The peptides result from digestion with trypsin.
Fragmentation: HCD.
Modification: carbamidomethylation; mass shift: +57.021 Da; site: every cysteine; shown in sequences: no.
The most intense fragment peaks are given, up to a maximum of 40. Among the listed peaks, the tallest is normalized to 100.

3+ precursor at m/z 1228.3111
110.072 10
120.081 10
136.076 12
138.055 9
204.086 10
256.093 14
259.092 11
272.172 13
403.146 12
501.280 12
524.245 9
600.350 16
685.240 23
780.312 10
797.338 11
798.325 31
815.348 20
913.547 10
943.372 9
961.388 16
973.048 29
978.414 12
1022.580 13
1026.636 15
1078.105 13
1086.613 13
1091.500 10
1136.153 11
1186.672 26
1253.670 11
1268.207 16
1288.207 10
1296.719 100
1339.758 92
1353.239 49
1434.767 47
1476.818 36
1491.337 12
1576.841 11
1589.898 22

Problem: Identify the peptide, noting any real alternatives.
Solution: GSEEQGNLYIGYTVQVGNAILHPTDIITVVTGAPR
Chance of being right: 99%
Also possible: none close

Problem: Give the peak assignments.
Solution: y25 2+ at 1296.719, y13 at 1339.758, y26 2+ at 1353.239, y27 2+ at 1434.767, y14 at 1476.818, b8-NH3 at 798.325, y19 2+ at 973.048, y23 2+ at 1186.672, b7-NH3 at 685.240, y15 at 1589.898, b8 at 815.348, y24 2+ at 1268.207, b9-NH3 at 961.388, y6 at 600.350, y10 at 1026.636, b3-H2O at 256.093, y21-NH3 2+ at 1078.105, y20 2+ at 1022.580, y21 2+ at 1086.613, y2 at 272.172, immonium Y at 136.076, b4 at 403.146, y28 2+ at 1491.337, b9 at 978.414, y5 at 501.280, y22 2+ at 1136.153, internal EE at 259.092, y30 2+ at 1576.841, b8-H2O at 797.338, y25-NH3 2+ at 1288.207, b10 at 1091.500, immonium H at 110.072, y9 at 913.547

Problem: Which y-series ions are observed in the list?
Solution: y2, y5, y6, y9, y10, y13, y14, y15, y19, y20, y21, y22, y23, y24, y25, y26, y27, y28 and y30.

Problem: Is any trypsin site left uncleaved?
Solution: Count: 0.

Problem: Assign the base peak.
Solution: The peak at m/z 1296.719 comes from y25 2+, that is, the last 25 residues (GYTVQVGNAILHPTDIITVVTGAPR), charge 2+.

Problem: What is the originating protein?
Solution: Integrin alpha-3 (Itga3, Q62470, Mus musculus), residues 241 to 275.